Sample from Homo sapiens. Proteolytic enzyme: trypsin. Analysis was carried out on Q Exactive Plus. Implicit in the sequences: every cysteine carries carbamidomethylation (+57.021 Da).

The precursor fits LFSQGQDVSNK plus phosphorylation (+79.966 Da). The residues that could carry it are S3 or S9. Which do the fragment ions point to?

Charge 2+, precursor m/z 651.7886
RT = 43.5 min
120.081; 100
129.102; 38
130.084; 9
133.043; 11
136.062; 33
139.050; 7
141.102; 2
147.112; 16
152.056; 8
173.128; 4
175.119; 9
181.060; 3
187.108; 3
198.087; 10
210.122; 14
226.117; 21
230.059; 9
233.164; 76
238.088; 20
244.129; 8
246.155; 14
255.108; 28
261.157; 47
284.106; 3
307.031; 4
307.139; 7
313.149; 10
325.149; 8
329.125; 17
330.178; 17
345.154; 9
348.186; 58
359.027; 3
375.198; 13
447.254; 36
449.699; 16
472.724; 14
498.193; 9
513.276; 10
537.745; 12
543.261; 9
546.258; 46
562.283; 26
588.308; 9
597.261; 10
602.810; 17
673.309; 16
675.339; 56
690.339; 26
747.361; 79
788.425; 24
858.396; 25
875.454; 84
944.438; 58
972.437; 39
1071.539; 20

Putting the modification on S3 matches y4 at 447.254, y6 at 690.339 and y7 at 747.361; putting it on S9 does not. The modification is placed on S3, which gives LFS(ph)QGQDVSNK.

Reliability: confident, 99%
Annotated peaks: 120.081 immonium F, 747.361 y7, 233.164 a2, 944.438 b9-H3PO4, 348.186 y3, 261.157 b2, 546.258 y10-H3PO4++, 129.102 y1-H2O, 447.254 y4, 690.339 y6, 562.283 y5, 858.396 y8-NH3, 330.178 b3-H3PO4, 673.309 y6-NH3, 147.112 y1, 472.724 y9-H3PO4++, 130.084 y1-NH3, 244.129 y2-NH3, 187.108 internal-VS